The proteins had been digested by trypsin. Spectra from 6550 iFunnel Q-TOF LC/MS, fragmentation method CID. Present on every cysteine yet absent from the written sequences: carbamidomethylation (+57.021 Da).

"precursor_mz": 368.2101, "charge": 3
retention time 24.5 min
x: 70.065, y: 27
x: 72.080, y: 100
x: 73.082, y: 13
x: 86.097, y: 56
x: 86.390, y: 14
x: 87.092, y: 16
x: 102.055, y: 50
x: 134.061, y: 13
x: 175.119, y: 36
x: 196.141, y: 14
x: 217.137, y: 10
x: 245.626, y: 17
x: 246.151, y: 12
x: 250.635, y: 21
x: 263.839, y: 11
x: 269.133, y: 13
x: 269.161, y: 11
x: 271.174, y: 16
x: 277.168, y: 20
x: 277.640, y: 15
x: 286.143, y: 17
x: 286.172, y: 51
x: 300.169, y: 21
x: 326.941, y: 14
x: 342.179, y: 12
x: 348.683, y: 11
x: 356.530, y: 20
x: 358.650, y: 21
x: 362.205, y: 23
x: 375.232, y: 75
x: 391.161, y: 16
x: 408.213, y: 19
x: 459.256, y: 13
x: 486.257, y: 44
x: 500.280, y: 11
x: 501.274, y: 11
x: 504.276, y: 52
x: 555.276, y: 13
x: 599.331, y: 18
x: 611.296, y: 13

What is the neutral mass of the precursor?
It comes to 1101.608 Da, via (m/z − 1.00728) × 3.

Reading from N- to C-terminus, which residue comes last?
It is arginine (R).

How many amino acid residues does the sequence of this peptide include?
9 residues in total.

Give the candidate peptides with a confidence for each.
LKEEVESIR
Confidence in the match: fairly confident

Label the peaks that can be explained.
[(72.080, "imm V"), (73.082, "imm V M+1"), (86.097, "imm L/I"), (102.055, "imm E"), (175.119, "y1"), (250.635, "b4^2"), (271.174, "y2-NH3"), (300.169, "b5^2"), (362.205, "precursor-H2O^3"), (375.232, "y3"), (408.213, "b7^2"), (486.257, "y8-H2O^2"), (500.280, "b4"), (504.276, "y4"), (599.331, "b5")]

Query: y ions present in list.
y1, y3 and y4.

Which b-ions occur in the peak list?
b4, b5 and b7.

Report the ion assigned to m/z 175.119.
For m/z 175.119, the assignment is y1: the last residue (R), charge 1+.

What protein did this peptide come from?
Uncharacterized protein (L484_009331, W9R374, Morus notabilis), residues 1188 to 1196.